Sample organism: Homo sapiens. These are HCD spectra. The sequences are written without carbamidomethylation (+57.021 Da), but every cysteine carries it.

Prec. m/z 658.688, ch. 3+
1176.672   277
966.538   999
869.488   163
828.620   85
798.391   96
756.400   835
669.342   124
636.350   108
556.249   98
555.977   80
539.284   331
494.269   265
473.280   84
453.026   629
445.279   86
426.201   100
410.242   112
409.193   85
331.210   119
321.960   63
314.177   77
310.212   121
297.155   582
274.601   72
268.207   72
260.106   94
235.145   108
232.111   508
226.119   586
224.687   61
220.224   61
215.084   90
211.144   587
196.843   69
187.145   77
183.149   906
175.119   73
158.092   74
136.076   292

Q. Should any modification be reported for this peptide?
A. No, there is none to report.

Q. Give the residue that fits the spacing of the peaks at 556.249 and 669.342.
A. A residue mass of 113.084, that of leucine or isoleucine (L/I), matches the observed gap of 113.093.

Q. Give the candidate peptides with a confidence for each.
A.
1) CVPQALEPLPIVYYVGR (firm)

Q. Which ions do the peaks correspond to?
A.
y1+ +R 175.119
y3+ +VG 331.210
y4+ +Y 494.269
y6+ +VY 756.400
y7+ +I 869.488
y8+ +P 966.538
y10+ +PL 1176.672
b2+ +CV 260.106
b5+ +PQA 556.249
b6+ +L 669.342
b7+ +E 798.391
y1-NH3+ 158.092
y3-NH3+ 314.177
a2+ 232.111
int. PL-CO 183.149
int. PL 211.144
int. PQ 226.119
int. PQA 297.155
int. PIV 310.212
int. PQAL 410.242
int. VYY 426.201
int. IVYY 539.284
imm(Y) 136.076

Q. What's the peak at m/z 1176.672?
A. m/z 1176.672 is identified as y10+, representing the last 10 residues (PLPIVYYVGR), charge 1+.

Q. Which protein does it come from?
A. Transforming growth factor beta-1 proprotein (TGFB1, P01137), residues 356 to 372.

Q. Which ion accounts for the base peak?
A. m/z 966.538 is assigned as y8+, that is, the last 8 residues (PIVYYVGR), charge 1+.